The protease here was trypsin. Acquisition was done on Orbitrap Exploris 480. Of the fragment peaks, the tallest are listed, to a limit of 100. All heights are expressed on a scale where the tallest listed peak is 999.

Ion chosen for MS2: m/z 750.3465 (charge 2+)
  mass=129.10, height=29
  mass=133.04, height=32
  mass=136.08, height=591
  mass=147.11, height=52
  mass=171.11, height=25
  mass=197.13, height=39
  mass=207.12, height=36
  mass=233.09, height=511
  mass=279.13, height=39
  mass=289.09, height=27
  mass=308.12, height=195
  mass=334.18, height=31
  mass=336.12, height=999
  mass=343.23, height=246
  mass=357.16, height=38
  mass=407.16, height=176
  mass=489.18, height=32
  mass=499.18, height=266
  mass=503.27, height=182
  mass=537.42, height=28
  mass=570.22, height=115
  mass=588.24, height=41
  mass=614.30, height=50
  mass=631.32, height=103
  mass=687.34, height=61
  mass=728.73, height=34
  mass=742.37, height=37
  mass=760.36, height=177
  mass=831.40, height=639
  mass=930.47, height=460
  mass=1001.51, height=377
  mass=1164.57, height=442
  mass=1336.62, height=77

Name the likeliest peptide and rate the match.
YD(+57.02)YAVAEQC(+57.02)PVK (confidence 0.85); or something unlisted (confidence 0.15)

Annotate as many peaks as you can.
  129.10 y1-H2O
  133.04 immonium C(cam)
  136.08 immonium Y
  147.11 y1
  171.11 int. AV
  197.13 int. PV
  289.09 int. QC(+57.02)
  308.12 a2
  334.18 int. YAV
  336.12 b2
  343.23 y3
  407.16 int. D(+57.02)YA
  489.18 int. AEQC(+57.02)
  499.18 b3
  503.27 y4
  570.22 b4
  614.30 y5-NH3
  631.32 y5
  760.36 y6
  831.40 y7
  930.47 y8
  1001.51 y9
  1164.57 y10
  1336.62 y11

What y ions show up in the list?
y1, y3, y4, y5, y6, y7, y8, y9, y10 and y11.

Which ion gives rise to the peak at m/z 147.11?
m/z 147.11 is labelled y1, which refers to the last residue (K), charge 1+.

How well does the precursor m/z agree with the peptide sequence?
By calculation the m/z is 750.3454, which means an error of +1.5 ppm.